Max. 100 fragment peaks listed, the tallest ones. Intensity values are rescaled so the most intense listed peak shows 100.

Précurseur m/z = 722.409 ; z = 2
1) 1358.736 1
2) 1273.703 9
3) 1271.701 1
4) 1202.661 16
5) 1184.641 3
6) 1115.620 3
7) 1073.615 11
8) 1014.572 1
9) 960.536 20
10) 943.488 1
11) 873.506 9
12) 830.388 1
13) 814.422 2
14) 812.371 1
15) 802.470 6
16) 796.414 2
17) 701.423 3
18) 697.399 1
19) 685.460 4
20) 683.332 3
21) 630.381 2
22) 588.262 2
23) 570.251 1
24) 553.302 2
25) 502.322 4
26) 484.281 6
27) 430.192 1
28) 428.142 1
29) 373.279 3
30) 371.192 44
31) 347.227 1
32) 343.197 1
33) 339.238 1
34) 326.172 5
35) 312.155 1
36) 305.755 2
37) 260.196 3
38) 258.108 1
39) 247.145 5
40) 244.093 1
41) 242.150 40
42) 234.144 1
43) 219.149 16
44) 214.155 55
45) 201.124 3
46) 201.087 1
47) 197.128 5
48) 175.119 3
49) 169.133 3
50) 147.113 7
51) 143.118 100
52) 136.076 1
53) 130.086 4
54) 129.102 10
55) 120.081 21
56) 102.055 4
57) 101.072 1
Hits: {"(+57.02)-IAELSATAQEIIK": "good"}
Mods: carbamidomethylation on the N-terminus | Formula: C63H110N16O22 | Backbone bonds with an ion: 12 of 12 | Species: Homo sapiens | Observed mass: 1442.803 Da | Residues whose order the peaks leave open: none
Interpreted peaks:
Imm-Q 101.072
Imm-E 102.055
y1-H2O 129.102
y1-NH3 130.086
a1 143.118
y1 147.113
AE internal 201.087
LS internal 201.124
a2 214.155
b2 242.150
QE internal 258.108
y2 260.196
a3 343.197
b3 371.192
y3 373.279
TAQE internal 430.192
b4 484.281
y4 502.322
b5-H2O 553.302
y5 630.381
y6 701.423
b8-H2O 796.414
y7 802.470
b8 814.422
y8 873.506
y9 960.536
y10 1073.615
y11-H2O 1184.641
y11 1202.661
y12 1273.703

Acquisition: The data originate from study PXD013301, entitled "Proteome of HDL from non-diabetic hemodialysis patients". Organism(s): Homo sapiens. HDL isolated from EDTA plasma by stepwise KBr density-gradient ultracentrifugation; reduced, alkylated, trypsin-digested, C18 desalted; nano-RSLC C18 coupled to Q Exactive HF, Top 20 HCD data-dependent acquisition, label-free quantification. Recorded for this sample: material: HDL from plasma; clinical group: hemodialysis, non-diabetic. Protein cleavage by trypsin.